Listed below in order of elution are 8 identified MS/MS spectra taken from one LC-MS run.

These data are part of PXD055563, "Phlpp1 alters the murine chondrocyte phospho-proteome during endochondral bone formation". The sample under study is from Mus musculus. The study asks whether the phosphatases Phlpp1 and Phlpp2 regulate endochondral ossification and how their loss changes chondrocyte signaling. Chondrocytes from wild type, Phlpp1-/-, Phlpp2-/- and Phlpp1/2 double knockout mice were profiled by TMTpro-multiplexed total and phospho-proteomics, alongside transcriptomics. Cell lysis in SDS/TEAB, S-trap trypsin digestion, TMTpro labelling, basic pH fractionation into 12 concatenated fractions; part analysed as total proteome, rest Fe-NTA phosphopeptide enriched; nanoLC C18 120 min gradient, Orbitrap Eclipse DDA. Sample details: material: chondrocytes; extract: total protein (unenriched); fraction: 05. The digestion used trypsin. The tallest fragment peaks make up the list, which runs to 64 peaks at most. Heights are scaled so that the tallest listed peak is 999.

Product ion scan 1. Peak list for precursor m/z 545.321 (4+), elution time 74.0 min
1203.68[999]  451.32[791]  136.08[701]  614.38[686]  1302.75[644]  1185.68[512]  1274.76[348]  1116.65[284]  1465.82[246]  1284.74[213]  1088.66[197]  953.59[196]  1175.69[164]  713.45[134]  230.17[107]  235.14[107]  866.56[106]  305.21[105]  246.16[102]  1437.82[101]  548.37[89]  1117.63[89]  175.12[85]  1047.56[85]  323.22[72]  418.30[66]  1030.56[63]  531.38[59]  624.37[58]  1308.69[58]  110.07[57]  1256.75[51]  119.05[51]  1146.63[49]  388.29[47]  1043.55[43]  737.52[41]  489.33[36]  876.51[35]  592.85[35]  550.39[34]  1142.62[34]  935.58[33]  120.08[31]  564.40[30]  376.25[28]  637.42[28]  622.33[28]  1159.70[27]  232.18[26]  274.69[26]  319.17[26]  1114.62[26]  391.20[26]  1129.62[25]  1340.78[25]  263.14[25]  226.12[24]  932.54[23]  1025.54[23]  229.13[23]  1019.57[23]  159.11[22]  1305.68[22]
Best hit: [+304.2071]-K[+304.2071]ESYSVYVYK[+304.2071] (confidence 0.99)
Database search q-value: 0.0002
Order not fixed by the main ion series: none
Fragment matches:
1203.68[999][b(5)]  451.32[791][y(1)]  136.08[701][Y immonium]  614.38[686][y(2)]  1302.75[644][b(6)]  1185.68[512][b(5)-H2O]  1274.76[348][a(6)]  1116.65[284][b(4)]  1465.82[246][b(7)]  1284.74[213][b(6)-H2O]  1088.66[197][a(4)]  953.59[196][b(3)]  1175.69[164][a(5)]  713.45[134][y(3)]  230.17[107][?]  235.14[107][VY-CO internal]  866.56[106][b(2)]  305.21[105][intact tag]  246.16[102][?]  1437.82[101][a(7)]  548.37[89][?]  1117.63[89][?]  175.12[85][?]  1047.56[85][?]  323.22[72][?]  418.30[66][?]  1030.56[63][?]  531.38[59][?]  624.37[58][?]  1308.69[58][?]  110.07[57][?]  1256.75[51][?]  119.05[51][?]  1146.63[49][?]  388.29[47][?]  1043.55[43][?]  737.52[41][b(1)]  489.33[36][?]  876.51[35][y(4)]  592.85[35][?]  550.39[34][?]  1142.62[34][?]  935.58[33][b(3)-H2O]  120.08[31][?]  564.40[30][?]  376.25[28][?]  637.42[28][?]  622.33[28][?]  1159.70[27][?]  232.18[26][?]  274.69[26][?]  319.17[26][?]  1114.62[26][?]  391.20[26][?]  1129.62[25][?]  1340.78[25][?]  263.14[25][VY internal]  226.12[24][?]  932.54[23][?]  1025.54[23][?]  229.13[23][?]  1019.57[23][?]  159.11[22][?]  1305.68[22][?]

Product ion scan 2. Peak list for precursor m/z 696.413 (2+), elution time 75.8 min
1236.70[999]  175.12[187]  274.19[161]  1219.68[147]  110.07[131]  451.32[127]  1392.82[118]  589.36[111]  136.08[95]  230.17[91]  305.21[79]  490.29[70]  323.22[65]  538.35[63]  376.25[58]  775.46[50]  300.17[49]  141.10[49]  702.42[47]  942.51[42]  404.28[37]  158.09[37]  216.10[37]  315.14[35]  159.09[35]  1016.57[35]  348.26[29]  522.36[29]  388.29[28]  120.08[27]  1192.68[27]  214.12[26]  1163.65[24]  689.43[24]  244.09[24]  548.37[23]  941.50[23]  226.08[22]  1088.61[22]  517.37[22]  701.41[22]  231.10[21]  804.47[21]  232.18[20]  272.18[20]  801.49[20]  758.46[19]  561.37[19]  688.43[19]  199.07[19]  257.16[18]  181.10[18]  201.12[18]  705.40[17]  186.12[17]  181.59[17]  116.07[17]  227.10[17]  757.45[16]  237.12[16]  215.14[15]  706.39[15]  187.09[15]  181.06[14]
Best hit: [+304.2071]-ANVVSLTEVR (confidence 0.99)
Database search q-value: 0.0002
Protein's organism: Mus musculus
Order not fixed by the main ion series: L6-E8
Fragment matches:
1236.70[999][?]  175.12[187][y(1)]  274.19[161][y(2)]  1219.68[147][?]  110.07[131][?]  451.32[127][?]  1392.82[118][?]  589.36[111][b(3)]  136.08[95][?]  230.17[91][?]  305.21[79][intact tag]  490.29[70][b(2)]  323.22[65][?]  538.35[63][?]  376.25[58][b(1)]  775.46[50][b(5)]  300.17[49][?]  141.10[49][?]  702.42[47][?]  942.51[42][?]  404.28[37][?]  158.09[37][y(1)-NH3]  216.10[37][?]  315.14[35][?]  159.09[35][?]  1016.57[35][y(9)]  348.26[29][a(1)]  522.36[29][?]  388.29[28][?]  120.08[27][?]  1192.68[27][?]  214.12[26][?]  1163.65[24][?]  689.43[24][?]  244.09[24][?]  548.37[23][?]  941.50[23][?]  226.08[22][?]  1088.61[22][?]  517.37[22][?]  701.41[22][?]  231.10[21][?]  804.47[21][?]  232.18[20][?]  272.18[20][?]  801.49[20][?]  758.46[19][?]  561.37[19][a(3)]  688.43[19][b(4)]  199.07[19][?]  257.16[18][y(2)-NH3]  181.10[18][?]  201.12[18][?]  705.40[17][?]  186.12[17][?]  181.59[17][?]  116.07[17][?]  227.10[17][?]  757.45[16][b(5)-H2O]  237.12[16][?]  215.14[15][?]  706.39[15][?]  187.09[15][?]  181.06[14][?]

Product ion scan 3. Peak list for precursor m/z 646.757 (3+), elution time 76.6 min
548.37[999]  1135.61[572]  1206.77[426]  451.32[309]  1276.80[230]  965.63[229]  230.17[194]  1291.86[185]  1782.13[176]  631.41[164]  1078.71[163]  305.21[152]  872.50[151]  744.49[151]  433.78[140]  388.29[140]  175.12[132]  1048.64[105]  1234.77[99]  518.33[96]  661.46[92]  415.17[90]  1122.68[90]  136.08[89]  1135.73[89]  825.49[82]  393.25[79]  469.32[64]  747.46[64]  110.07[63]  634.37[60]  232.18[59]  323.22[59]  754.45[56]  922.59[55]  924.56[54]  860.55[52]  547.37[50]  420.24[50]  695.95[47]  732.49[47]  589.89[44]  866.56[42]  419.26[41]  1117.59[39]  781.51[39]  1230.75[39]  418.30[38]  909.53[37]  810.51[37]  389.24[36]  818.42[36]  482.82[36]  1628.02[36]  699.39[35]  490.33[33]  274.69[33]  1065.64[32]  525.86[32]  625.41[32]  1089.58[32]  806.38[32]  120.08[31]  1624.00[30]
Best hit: [+304.2071]-K[+304.2071]EVIQALPK[+304.2071] (confidence 0.99)
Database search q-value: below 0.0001
Protein's organism: Mus musculus
Order not fixed by the main ion series: K1-E2
Fragment matches:
548.37[999][y(2)]  1135.61[572][?]  1206.77[426][b(5)]  451.32[309][y(1)]  1276.80[230][?]  965.63[229][b(3)]  230.17[194][?]  1291.86[185][?]  1782.13[176][?]  631.41[164][?]  1078.71[163][b(4)]  305.21[152][intact tag]  872.50[151][?]  744.49[151][?]  433.78[140][b(2)²⁺]  388.29[140][?]  175.12[132][?]  1048.64[105][?]  1234.77[99][?]  518.33[96][?]  661.46[92][y(3)]  415.17[90][?]  1122.68[90][?]  136.08[89][?]  1135.73[89][?]  825.49[82][?]  393.25[79][?]  469.32[64][?]  747.46[64][?]  110.07[63][?]  634.37[60][?]  232.18[59][?]  323.22[59][?]  754.45[56][?]  922.59[55][?]  924.56[54][?]  860.55[52][y(5)]  547.37[50][?]  420.24[50][?]  695.95[47][b(7)²⁺]  732.49[47][y(4)]  589.89[44][?]  866.56[42][b(2)]  419.26[41][?]  1117.59[39][?]  781.51[39][?]  1230.75[39][?]  418.30[38][?]  909.53[37][?]  810.51[37][?]  389.24[36][?]  818.42[36][?]  482.82[36][?]  1628.02[36][?]  699.39[35][?]  490.33[33][?]  274.69[33][y(2)²⁺]  1065.64[32][?]  525.86[32][?]  625.41[32][?]  1089.58[32][?]  806.38[32][?]  120.08[31][?]  1624.00[30][?]

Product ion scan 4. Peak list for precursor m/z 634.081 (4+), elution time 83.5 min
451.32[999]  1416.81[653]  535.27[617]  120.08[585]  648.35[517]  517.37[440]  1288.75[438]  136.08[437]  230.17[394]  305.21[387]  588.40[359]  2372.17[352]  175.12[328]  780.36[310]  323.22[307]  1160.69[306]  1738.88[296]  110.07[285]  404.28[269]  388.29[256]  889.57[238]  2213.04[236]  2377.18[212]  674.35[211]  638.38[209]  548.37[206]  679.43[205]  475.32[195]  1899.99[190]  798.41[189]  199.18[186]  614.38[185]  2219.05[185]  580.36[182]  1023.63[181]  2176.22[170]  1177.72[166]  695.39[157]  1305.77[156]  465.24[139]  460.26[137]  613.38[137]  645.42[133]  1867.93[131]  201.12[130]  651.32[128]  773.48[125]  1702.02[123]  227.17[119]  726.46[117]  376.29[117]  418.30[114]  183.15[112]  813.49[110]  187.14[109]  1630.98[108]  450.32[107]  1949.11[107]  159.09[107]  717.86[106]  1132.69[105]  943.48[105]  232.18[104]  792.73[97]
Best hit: [+304.2071]-DDIFSSLEEEGK[+304.2071]DRER (confidence 0.90)
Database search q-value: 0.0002
Protein's organism: Mus musculus
Order not fixed by the main ion series: D1-D2, S5-D13, R14-E15
Fragment matches:
451.32[999][?]  1416.81[653][?]  535.27[617][b(2)]  120.08[585][F immonium]  648.35[517][b(3)]  517.37[440][?]  1288.75[438][?]  136.08[437][?]  230.17[394][?]  305.21[387][intact tag]  588.40[359][?]  2372.17[352][?]  175.12[328][y(1)]  780.36[310][?]  323.22[307][?]  1160.69[306][?]  1738.88[296][y(12)]  110.07[285][?]  404.28[269][?]  388.29[256][?]  889.57[238][?]  2213.04[236][?]  2377.18[212][?]  674.35[211][?]  638.38[209][?]  548.37[206][?]  679.43[205][?]  475.32[195][?]  1899.99[190][?]  798.41[189][?]  199.18[186][?]  614.38[185][?]  2219.05[185][?]  580.36[182][?]  1023.63[181][?]  2176.22[170][?]  1177.72[166][?]  695.39[157][?]  1305.77[156][?]  465.24[139][?]  460.26[137][y(3)]  613.38[137][?]  645.42[133][?]  1867.93[131][y(13)-H2O]  201.12[130][?]  651.32[128][?]  773.48[125][?]  1702.02[123][?]  227.17[119][?]  726.46[117][?]  376.29[117][?]  418.30[114][?]  183.15[112][?]  813.49[110][?]  187.14[109][?]  1630.98[108][?]  450.32[107][?]  1949.11[107][?]  159.09[107][?]  717.86[106][y(9)-NH3²⁺]  1132.69[105][?]  943.48[105][y(13)²⁺]  232.18[104][?]  792.73[97][?]

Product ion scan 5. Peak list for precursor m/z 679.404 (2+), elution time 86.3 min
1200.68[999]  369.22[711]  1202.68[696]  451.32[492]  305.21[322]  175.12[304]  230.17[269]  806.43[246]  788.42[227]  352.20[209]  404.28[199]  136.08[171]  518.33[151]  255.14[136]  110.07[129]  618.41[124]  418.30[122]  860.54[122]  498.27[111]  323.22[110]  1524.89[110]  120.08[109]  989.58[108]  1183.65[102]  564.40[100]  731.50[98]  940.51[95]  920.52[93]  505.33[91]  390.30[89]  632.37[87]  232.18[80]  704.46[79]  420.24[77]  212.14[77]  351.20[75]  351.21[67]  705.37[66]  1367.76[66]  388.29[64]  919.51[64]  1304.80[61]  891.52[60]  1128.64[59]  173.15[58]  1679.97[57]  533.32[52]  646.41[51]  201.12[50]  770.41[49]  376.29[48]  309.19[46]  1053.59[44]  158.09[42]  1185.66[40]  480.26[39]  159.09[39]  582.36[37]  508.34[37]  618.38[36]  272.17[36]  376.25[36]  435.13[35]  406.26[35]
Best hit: [+304.2071]-ISILEEPPR (confidence 0.99)
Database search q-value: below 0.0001
Protein's organism: Mus musculus
Order not fixed by the main ion series: none
Fragment matches:
1200.68[999][?]  369.22[711][y(3)]  1202.68[696][?]  451.32[492][?]  305.21[322][intact tag]  175.12[304][y(1)]  230.17[269][?]  806.43[246][?]  788.42[227][?]  352.20[209][y(3)-NH3]  404.28[199][?]  136.08[171][?]  518.33[151][?]  255.14[136][y(2)-NH3]  110.07[129][?]  618.41[124][b(3)]  418.30[122][b(1)]  860.54[122][b(5)]  498.27[111][y(4)]  323.22[110][?]  1524.89[110][?]  120.08[109][?]  989.58[108][b(6)]  1183.65[102][?]  564.40[100][?]  731.50[98][b(4)]  940.51[95][y(8)]  920.52[93][?]  505.33[91][b(2)]  390.30[89][a(1)]  632.37[87][?]  232.18[80][?]  704.46[79][?]  420.24[77][?]  212.14[77][?]  351.20[75][?]  351.21[67][y(3)-H2O]  705.37[66][?]  1367.76[66][?]  388.29[64][?]  919.51[64][?]  1304.80[61][?]  891.52[60][?]  1128.64[59][?]  173.15[58][?]  1679.97[57][?]  533.32[52][?]  646.41[51][?]  201.12[50][?]  770.41[49][?]  376.29[48][?]  309.19[46][?]  1053.59[44][?]  158.09[42][y(1)-NH3]  1185.66[40][?]  480.26[39][y(4)-H2O]  159.09[39][?]  582.36[37][?]  508.34[37][?]  618.38[36][?]  272.17[36][y(2)]  376.25[36][?]  435.13[35][?]  406.26[35][?]
Probably co-isolated: [+304.2071]-VNNSSLIGVGYTQTLRPGVK[+304.2071]/4 at m/z 678.65, with 451.32: y(1); 518.33: b(2); 632.37: b(3); 704.46: y(4); 806.43: b(5); 919.51: b(6); 1679.97: y(13)

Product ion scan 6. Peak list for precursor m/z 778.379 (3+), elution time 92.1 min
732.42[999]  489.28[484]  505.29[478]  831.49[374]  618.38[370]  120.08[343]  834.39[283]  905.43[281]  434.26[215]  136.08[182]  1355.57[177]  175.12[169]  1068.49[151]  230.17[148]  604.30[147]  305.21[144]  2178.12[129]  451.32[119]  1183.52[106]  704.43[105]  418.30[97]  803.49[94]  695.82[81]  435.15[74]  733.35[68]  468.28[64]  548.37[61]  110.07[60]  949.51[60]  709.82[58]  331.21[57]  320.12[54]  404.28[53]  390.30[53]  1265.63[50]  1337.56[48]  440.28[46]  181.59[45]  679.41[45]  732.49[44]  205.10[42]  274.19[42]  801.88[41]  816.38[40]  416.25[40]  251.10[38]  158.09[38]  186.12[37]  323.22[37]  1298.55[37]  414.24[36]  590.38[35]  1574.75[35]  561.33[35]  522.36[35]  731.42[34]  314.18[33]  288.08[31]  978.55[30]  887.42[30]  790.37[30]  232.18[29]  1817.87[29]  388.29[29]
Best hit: [+304.2071]-EALNVFGDDYATEDGTGVR (confidence 0.99)
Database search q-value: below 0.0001
Protein's organism: Mus musculus
Order not fixed by the main ion series: G15-T16
Fragment matches:
732.42[999][b(4)]  489.28[484][y(5)]  505.29[478][b(2)]  831.49[374][b(5)]  618.38[370][b(3)]  120.08[343][F immonium]  834.39[283][y(8)]  905.43[281][y(9)]  434.26[215][b(1)]  136.08[182][Y immonium]  1355.57[177][y(13)]  175.12[169][y(1)]  1068.49[151][y(10)]  230.17[148][?]  604.30[147][y(6)]  305.21[144][intact tag]  2178.12[129][?]  451.32[119][?]  1183.52[106][y(11)]  704.43[105][a(4)]  418.30[97][?]  803.49[94][a(5)]  695.82[81][?]  435.15[74][FGDD internal]  733.35[68][y(7)]  468.28[64][?]  548.37[61][?]  110.07[60][?]  949.51[60][?]  709.82[58][?]  331.21[57][y(3)]  320.12[54][FGD internal]  404.28[53][?]  390.30[53][?]  1265.63[50][b(9)]  1337.56[48][y(13)-H2O]  440.28[46][?]  181.59[45][?]  679.41[45][?]  732.49[44][?]  205.10[42][FG internal]  274.19[42][y(2)]  801.88[41][?]  816.38[40][y(8)-H2O]  416.25[40][?]  251.10[38][?]  158.09[38][y(1)-NH3]  186.12[37][?]  323.22[37][?]  1298.55[37][y(12)]  414.24[36][y(4)-H2O]  590.38[35][a(3)]  1574.75[35][?]  561.33[35][?]  522.36[35][?]  731.42[34][?]  314.18[33][y(3)-NH3]  288.08[31][GDD internal]  978.55[30][b(6)]  887.42[30][y(9)-H2O]  790.37[30][?]  232.18[29][?]  1817.87[29][?]  388.29[29][?]

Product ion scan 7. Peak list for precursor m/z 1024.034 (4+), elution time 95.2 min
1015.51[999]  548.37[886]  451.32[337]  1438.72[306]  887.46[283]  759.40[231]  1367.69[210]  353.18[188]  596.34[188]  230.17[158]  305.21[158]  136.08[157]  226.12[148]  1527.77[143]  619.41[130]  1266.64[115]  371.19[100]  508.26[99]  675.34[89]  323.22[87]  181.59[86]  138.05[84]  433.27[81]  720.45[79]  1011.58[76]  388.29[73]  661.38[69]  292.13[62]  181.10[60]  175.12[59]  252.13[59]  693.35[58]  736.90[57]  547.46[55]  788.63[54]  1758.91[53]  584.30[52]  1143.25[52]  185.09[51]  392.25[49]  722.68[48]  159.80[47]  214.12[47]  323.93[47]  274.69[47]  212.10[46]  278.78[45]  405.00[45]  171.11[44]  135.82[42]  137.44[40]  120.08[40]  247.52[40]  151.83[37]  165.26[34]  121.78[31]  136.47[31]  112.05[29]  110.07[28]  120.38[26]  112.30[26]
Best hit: [+304.2071]-QYYQQPTATAAAVAAAAQPQPSVAETYYQTAPK[+304.2071] (confidence 0.90)
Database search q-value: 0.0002
Protein's organism: Mus musculus
Order not fixed by the main ion series: P6-A11, A12-Q20, P21-Y27, Y28-Q29
Fragment matches:
1015.51[999][b(5)]  548.37[886][y(2)]  451.32[337][y(1)]  1438.72[306][b(10)-H2O]  887.46[283][b(4)]  759.40[231][b(3)]  1367.69[210][b(9)-H2O]  353.18[188][?]  596.34[188][b(2)]  230.17[158][?]  305.21[158][intact tag]  136.08[157][Y immonium]  226.12[148][QP internal]  1527.77[143][b(11)]  619.41[130][y(3)]  1266.64[115][b(8)-H2O]  371.19[100][PTAT internal]  508.26[99][?]  675.34[89][?]  323.22[87][?]  181.59[86][?]  138.05[84][?]  433.27[81][b(1)]  720.45[79][y(4)]  1011.58[76][y(6)]  388.29[73][?]  661.38[69][?]  292.13[62][YQ internal]  181.10[60][?]  175.12[59][?]  252.13[59][?]  693.35[58][?]  736.90[57][?]  547.46[55][?]  788.63[54][?]  1758.91[53][y(13)]  584.30[52][?]  1143.25[52][?]  185.09[51][PS internal]  392.25[49][?]  722.68[48][?]  159.80[47][?]  214.12[47][AAA internal]  323.93[47][?]  274.69[47][y(2)²⁺]  212.10[46][?]  278.78[45][?]  405.00[45][?]  171.11[44][AV internal]  135.82[42][?]  137.44[40][?]  120.08[40][?]  247.52[40][?]  151.83[37][?]  165.26[34][?]  121.78[31][?]  136.47[31][?]  112.05[29][?]  110.07[28][?]  120.38[26][?]  112.30[26][?]

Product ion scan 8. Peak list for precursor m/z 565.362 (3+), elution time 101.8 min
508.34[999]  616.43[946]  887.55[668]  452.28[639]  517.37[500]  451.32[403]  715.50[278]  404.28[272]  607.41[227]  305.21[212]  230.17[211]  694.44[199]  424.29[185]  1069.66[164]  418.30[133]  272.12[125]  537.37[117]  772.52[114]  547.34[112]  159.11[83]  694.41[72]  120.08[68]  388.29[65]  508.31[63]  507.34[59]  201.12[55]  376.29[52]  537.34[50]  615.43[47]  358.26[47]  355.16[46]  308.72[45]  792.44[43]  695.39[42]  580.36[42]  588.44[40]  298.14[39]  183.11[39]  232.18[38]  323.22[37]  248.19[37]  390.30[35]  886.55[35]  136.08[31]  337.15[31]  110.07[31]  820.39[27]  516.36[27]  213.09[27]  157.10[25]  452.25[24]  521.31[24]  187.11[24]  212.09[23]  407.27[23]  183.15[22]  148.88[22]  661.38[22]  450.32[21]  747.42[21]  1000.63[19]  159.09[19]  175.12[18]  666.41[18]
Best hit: [+304.2071]-VIVVGDLSVGK[+304.2071] (confidence 0.99)
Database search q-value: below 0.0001
Order not fixed by the main ion series: none
Fragment matches:
508.34[999][y(2)]  616.43[946][b(3)]  887.55[668][b(6)]  452.28[639][?]  517.37[500][b(2)]  451.32[403][y(1)]  715.50[278][b(4)]  404.28[272][b(1)]  607.41[227][y(3)]  305.21[212][intact tag]  230.17[211][?]  694.44[199][y(4)]  424.29[185][?]  1069.66[164][b(8)-H2O]  418.30[133][?]  272.12[125][VGD internal]  537.37[117][?]  772.52[114][b(5)]  547.34[112][?]  159.11[83][SV-CO internal]  694.41[72][?]  120.08[68][?]  388.29[65][?]  508.31[63][?]  507.34[59][?]  201.12[55][LS internal]  376.29[52][a(1)]  537.34[50][?]  615.43[47][?]  358.26[47][?]  355.16[46][?]  308.72[45][?]  792.44[43][?]  695.39[42][?]  580.36[42][?]  588.44[40][a(3)]  298.14[39][?]  183.11[39][LS-H2O internal]  232.18[38][?]  323.22[37][?]  248.19[37][?]  390.30[35][?]  886.55[35][?]  136.08[31][?]  337.15[31][?]  110.07[31][?]  820.39[27][?]  516.36[27][?]  213.09[27][?]  157.10[25][VG internal]  452.25[24][?]  521.31[24][?]  187.11[24][SV internal]  212.09[23][?]  407.27[23][?]  183.15[22][?]  148.88[22][?]  661.38[22][?]  450.32[21][?]  747.42[21][?]  1000.63[19][b(7)]  159.09[19][?]  175.12[18][?]  666.41[18][?]